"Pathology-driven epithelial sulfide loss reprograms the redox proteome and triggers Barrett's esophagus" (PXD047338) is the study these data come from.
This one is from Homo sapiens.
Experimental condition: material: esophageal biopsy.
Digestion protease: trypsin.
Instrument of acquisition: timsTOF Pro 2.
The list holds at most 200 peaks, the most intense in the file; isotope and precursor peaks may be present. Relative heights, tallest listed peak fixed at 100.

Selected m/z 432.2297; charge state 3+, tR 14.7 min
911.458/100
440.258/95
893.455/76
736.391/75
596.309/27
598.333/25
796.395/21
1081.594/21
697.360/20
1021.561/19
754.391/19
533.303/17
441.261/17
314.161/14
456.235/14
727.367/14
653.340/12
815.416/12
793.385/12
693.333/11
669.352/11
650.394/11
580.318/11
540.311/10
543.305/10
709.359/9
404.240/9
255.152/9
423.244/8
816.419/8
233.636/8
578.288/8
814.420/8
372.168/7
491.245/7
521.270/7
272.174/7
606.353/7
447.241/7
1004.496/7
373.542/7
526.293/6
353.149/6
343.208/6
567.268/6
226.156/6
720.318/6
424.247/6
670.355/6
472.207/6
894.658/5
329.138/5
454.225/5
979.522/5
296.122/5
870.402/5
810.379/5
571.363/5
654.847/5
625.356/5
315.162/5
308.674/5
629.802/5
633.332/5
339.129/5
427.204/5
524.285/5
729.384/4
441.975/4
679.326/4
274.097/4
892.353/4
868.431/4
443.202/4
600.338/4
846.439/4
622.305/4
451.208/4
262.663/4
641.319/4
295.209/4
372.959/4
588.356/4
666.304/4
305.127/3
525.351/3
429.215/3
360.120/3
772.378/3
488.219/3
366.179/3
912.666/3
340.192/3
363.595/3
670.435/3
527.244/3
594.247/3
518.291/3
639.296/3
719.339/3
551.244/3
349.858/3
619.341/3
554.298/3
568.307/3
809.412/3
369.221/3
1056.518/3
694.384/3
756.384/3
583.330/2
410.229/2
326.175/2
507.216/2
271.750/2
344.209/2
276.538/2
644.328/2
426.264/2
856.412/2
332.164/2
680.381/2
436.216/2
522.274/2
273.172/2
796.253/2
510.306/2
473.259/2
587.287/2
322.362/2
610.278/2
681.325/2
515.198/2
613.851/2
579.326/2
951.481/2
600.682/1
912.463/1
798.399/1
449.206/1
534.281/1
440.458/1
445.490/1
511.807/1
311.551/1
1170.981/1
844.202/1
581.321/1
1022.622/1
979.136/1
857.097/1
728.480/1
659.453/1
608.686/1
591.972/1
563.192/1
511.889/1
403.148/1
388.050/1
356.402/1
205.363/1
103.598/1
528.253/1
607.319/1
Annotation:
272.174	y2 +PR
343.208	y3 +A
440.258	y4 +P
598.333	y6 +GT
727.367	y7 +E
814.420	y8 +S
911.458	y9 +P
456.235	y9 2+
619.341	y12 2+ +TPK
568.307	b6
697.360	b7 +E
423.244	y4-NH3
524.285	y5-NH3
580.318	y6-H2O
709.359	y7-H2O
796.395	y8-H2O
893.455	y9-H2O
1021.561	y10-H2O
226.156	internal PK
472.207	internal PSEGT
596.309	internal PKPSEG
344.209	y3 isotope
441.261	y4 isotope
581.321	y6-H2O isotope
912.463	y9 isotope
Sequence: GTPKPSEGTPAPR, almost certain, 99%
Modifications: none
Chemical formula: C55H91N17O19
Error: -0.3 ppm
Intensity explained: 44%
Bond coverage: 8 of 12
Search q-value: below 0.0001
Protein: MICAL-like protein 1 (MICALL1, Q8N3F8)
Protein positions: 354-366
Observed mass: 1293.667 Da